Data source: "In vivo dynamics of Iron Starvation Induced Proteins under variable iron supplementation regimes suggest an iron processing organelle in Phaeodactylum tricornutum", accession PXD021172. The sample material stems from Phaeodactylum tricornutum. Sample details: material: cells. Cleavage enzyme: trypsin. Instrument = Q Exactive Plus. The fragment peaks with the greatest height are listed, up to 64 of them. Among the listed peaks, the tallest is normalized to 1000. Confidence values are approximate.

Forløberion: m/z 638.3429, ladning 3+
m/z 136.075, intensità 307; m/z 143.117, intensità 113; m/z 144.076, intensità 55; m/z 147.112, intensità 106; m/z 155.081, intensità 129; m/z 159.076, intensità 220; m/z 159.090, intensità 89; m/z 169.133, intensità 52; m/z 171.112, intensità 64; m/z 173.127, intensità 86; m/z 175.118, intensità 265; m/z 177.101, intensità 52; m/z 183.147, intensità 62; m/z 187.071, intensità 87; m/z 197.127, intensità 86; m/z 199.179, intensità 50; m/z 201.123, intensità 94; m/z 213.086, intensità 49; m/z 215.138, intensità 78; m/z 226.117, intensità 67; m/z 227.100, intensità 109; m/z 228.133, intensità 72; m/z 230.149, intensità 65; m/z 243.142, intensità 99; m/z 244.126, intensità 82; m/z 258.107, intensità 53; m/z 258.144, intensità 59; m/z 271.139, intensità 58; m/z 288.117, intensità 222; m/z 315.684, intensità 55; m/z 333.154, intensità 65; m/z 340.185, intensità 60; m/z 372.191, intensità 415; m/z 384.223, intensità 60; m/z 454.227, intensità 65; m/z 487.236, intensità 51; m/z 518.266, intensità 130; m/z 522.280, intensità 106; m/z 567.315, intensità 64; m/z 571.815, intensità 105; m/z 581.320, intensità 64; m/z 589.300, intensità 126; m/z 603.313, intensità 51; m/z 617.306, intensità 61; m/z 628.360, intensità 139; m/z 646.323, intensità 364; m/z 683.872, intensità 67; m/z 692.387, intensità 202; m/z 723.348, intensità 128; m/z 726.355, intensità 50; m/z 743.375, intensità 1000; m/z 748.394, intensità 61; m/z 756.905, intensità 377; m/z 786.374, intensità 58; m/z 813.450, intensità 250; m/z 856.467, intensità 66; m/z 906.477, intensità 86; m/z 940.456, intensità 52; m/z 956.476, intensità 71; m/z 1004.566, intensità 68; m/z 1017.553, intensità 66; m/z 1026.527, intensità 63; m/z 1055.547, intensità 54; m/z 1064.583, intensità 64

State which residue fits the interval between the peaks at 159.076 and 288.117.
That is a gap of 129.041, so it matches glutamate (E) (residue mass 129.043).

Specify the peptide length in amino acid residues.
Its length is 17 residues.

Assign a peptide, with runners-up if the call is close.
1. TGEIEQLVGQIDREGIR, very high

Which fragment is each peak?
175.118: y1
315.684: y5^2
522.280: y9^2
571.815: y10^2
628.360: y11^2
692.387: y12^2
756.905: y13^2
813.450: y14^2
906.477: y16^2
159.076: b2
288.117: b3
1026.527: y9-NH3
683.872: y12-NH3^2
748.394: y13-NH3^2

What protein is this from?
Nuclear pore protein (PHATRDRAFT_47393, B7G383), residues 582 to 598.

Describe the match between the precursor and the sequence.
Calculation gives m/z 638.3411, hence an error of +2.9 ppm.

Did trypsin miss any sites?
The number of missed sites is 1: after R13.